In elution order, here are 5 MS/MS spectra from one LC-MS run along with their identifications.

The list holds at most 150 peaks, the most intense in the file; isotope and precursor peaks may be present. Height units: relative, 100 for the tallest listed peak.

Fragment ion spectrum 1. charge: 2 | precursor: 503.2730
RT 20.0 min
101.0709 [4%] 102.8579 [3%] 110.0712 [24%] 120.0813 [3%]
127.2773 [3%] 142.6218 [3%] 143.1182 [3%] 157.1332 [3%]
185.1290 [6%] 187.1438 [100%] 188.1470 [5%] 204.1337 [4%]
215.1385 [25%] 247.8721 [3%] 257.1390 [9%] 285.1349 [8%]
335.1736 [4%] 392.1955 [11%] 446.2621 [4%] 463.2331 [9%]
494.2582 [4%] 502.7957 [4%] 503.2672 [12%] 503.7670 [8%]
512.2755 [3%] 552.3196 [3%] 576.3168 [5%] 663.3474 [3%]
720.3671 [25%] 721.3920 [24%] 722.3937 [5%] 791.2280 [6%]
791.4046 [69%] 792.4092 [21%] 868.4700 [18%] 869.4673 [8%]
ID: TLAGSLAGMGK [near certain]
Elemental formula: C42H76N12O14S; Calculated mass: 1004.5325 Da; Matched intensity: 64%
Annotated peaks:
ion	m/z
y2 +GK	204.1337
y3 +M	335.1736
y4 +G	392.1955
y5 +A	463.2331
y6 +L	576.3168
y7 +S	663.3474
y8 +G	720.3671
y9 +A	791.4046
b2 +TL	215.1385
a2	187.1438
int LA-CO	157.1332
int LA	185.1290
a2 M+1	188.1470
y9 M+1	792.4092

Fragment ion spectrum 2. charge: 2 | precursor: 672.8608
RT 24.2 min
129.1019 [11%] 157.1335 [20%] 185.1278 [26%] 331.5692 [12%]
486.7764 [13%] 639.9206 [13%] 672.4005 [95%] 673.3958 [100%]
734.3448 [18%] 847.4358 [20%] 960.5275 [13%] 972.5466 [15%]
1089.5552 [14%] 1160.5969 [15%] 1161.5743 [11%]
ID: ALAEILTEHGYK [very likely]
Elemental formula: C61H97N15O19; Calculated mass: 1343.7085 Da; Matched intensity: 34%
Annotated peaks:
ion	m/z
y6	734.3448
y7 +L	847.4358
y8 +I	960.5275
y9 +E	1089.5552
y10 +A	1160.5969
b2 +AL	185.1278
y1-H2O	129.1019
a2	157.1335

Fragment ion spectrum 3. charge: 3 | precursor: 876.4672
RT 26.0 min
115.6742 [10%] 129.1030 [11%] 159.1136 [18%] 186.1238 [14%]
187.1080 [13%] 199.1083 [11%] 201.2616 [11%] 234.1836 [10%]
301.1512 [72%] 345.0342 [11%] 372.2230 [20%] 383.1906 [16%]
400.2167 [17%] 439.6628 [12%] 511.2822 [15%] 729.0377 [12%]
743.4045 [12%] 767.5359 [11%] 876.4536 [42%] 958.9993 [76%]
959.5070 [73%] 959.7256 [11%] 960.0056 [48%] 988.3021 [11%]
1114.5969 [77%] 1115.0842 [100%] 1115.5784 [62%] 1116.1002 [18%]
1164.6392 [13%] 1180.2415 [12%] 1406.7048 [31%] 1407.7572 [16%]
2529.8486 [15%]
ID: SVNVPTIPGVEKPITSDKEAAEFAK [very likely]
Elemental formula: C117H191N29O39; Calculated mass: 2626.3854 Da; Matched intensity: 55%
Annotated peaks:
ion	m/z
y7(2+)	383.1906
y13	1406.7048
y18(2+)	958.9993
y21(2+) +PTI	1114.5969
b2 +SV	187.1080
b3 +N	301.1512
b4 +V	400.2167
y1-H2O	129.1030
a2	159.1136
a4	372.2230
int PT	199.1083
int PGVEK	511.2822
y18(2+) M+1	959.5070
y18(2+) M+2	960.0056

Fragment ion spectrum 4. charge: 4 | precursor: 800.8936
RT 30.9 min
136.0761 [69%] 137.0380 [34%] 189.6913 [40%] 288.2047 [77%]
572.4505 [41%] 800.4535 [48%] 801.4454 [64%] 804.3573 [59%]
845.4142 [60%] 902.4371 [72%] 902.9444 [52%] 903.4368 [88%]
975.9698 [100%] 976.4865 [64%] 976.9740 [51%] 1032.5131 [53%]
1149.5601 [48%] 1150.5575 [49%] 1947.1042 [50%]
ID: RFENEQVYALFNSEESPVRVEHHDLR [very likely]
Elemental formula: C140H210N42O45; Calculated mass: 3199.5435 Da; Matched intensity: 61%
Annotated peaks:
ion	m/z
y2 +LR	288.2047
y14(2+)	845.4142
y15(2+) +N	902.4371
y16(2+) +F	975.9698
y17(2+) +L	1032.5131
y19(2+) +YA	1149.5601
b6	804.3573
b7 +V	903.4368
imm. Y	136.0761
y15(2+) M+1	902.9444

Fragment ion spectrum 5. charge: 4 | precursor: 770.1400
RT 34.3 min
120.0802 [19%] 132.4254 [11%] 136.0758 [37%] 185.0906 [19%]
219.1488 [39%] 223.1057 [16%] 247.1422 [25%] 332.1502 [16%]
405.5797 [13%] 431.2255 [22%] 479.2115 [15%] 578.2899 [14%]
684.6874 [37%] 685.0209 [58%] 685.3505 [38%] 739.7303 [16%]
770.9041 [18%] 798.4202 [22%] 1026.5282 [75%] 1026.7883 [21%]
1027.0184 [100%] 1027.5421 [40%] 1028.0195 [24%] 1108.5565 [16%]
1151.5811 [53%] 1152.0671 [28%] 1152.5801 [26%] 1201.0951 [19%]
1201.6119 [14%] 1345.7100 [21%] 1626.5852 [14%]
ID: VFTTEVVSYPEMVHIGPDKDFTPVIEK [very likely]
Elemental formula: C142H217N31O43S; Calculated mass: 3076.5467 Da; Matched intensity: 56%
Annotated peaks:
ion	m/z
y12	1345.7100
y14(2+) +HI	798.4202
y18(3+)	684.6874
y20(2+) +SY	1151.5811
y21(2+) +V	1201.0951
b2 +VF	247.1422
b5 +TTE	578.2899
b9	1026.5282
b4-H2O	431.2255
a2	219.1488
int FTTE	479.2115
imm. F	120.0802
imm. Y	136.0758
y18(3+) M+1	685.0209
y18(3+) M+2	685.3505

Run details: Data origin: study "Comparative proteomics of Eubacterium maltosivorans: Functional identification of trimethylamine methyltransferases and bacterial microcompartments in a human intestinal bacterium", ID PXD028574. The material is from Eubacterium maltosivorans. Recorded for this sample: material: cells; medium: basal medium with 2.5 g/L peptone and 2.5 g/L yeast extract; time: late exponential phase. Protease used: trypsin. MS/MS on Orbitrap Exploris 480, fragmentation by HCD.